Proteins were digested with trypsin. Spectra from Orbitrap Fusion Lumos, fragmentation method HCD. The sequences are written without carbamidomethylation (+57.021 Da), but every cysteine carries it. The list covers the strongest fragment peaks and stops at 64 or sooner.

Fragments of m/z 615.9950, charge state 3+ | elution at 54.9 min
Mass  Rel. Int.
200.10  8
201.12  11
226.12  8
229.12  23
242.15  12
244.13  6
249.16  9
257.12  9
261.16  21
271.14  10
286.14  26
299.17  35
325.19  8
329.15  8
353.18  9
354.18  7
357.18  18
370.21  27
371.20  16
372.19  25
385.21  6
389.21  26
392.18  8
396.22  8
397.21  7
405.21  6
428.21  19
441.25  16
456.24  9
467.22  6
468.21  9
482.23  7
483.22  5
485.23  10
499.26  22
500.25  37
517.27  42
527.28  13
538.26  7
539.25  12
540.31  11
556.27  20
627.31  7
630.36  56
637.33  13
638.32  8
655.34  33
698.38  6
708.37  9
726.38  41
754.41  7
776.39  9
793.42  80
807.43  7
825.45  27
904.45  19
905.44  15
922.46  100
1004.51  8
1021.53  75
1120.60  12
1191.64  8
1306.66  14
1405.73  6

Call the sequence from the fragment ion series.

The neutral mass of the precursor (m/z 615.9950, 3+) is 1844.963 Da.

y series, C-terminal end first, starting from the mass of water plus a proton (19.018):
y2 261.16: +242.14 = maybe E + L/I, or K + N; order not shown
y3 389.21: +128.05 = Q
y4 517.27: +128.06 = Q
y5 630.36: +113.09 = L/I
y6 793.42: +163.06 = Y
y7 922.46: +129.04 = E
y8 1021.53: +99.07 = V
y9 1120.60: +99.07 = V
y10 1191.64: +71.04 = A
y11 1306.66: +115.02 = D
y12 1405.73: +99.07 = V
Last y -> MH+ (whole peptide): 440.24 = an unread stretch

b ladder from the N-terminus, baseline proton = 1.007:
b ion 299.17: +298.16 = an unread stretch
b ion 370.21: +71.04 = A
b ion 441.25: +71.04 = A
b ion 540.31: +99.06 = V
b ion 655.34: +115.03 = D
b ion 726.38: +71.04 = A
b ion 825.45: +99.07 = V

Putting the steps together: <gap 298.16>AAVDAVVEYLQQ<gap 242.14>. This is not a full sequence. L stands for leucine or isoleucine, which have the same mass.

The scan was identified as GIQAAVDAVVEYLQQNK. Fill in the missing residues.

298.16 Da is GIQ, whose residues add up to 298.164.
242.14 Da is NK, whose residues add up to 242.138.
Peptide mass: 1844.963 Da (calculated).

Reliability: 99%
Matched peaks: int QA at 200.10, int VE-CO at 201.12, int VE at 229.12, int IQ at 242.15, y2-NH3 at 244.13, int QQ at 257.12, y2 at 261.16, int QAA at 271.14, int AVD at 286.14, b3 at 299.17, b4-NH3 at 353.18, int AAVD at 357.18, b4 at 370.21, y3-H2O at 371.20, y3-NH3 at 372.19, int VDAV at 385.21, y3 at 389.21, int VEY at 392.18, y6^2 at 397.21, int YLQ at 405.21, b5 at 441.25, y4-H2O at 499.26, y4-NH3 at 500.25, y4 at 517.27, b6 at 540.31, y5 at 630.36, b7-H2O at 637.33, b7-NH3 at 638.32, b7 at 655.34, a8 at 698.38, b8-H2O at 708.37, b8 at 726.38, y6-NH3 at 776.39, y6 at 793.42, b9-H2O at 807.43, b9 at 825.45, y7-H2O at 904.45, y7-NH3 at 905.44, y7 at 922.46, y8-NH3 at 1004.51, y8 at 1021.53, y9 at 1120.60, y10 at 1191.64, y11 at 1306.66, y12 at 1405.73